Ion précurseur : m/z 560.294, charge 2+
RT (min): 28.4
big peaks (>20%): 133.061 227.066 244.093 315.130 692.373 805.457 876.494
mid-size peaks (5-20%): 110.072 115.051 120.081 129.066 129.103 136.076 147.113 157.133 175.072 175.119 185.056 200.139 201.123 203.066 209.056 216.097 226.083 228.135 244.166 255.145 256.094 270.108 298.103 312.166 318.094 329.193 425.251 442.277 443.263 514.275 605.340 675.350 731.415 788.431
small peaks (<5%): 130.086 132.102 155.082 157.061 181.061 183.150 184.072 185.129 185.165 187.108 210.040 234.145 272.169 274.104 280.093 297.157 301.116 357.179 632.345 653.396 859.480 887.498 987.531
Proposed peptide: DQAISYLGPR
Estimated confidence: uncertain, 50%
Runners-up: DQAISYIGPR (uncertain, 50%)
I/L variants: identical fragment masses.
Observed mass: 1118.573 Da
What each peak is (best match): 136.08 (immonium Y) | 155.08 (int GP) | 157.13 (int AI-CO) | 175.12 (y1) | 185.13 (int AI) | 201.12 (int IS) | 216.10 (a2) | 226.08 (b2-H2O) | 227.07 (b2-NH3) | 244.09 (b2) | 255.15 (y2-NH3) | 272.17 (y2) | 298.10 (b3-NH3) | 312.17 (y3-NH3) | 315.13 (b3) | 329.19 (y3) | 425.25 (y4-NH3) | 442.28 (y4) | 605.34 (y5) | 675.35 (y6-NH3) | 692.37 (y6) | 788.43 (y7-NH3) | 805.46 (y7) | 876.49 (y8) | 987.53 (y9-NH3)

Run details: Digest: trypsin. Data acquired on Q Exactive.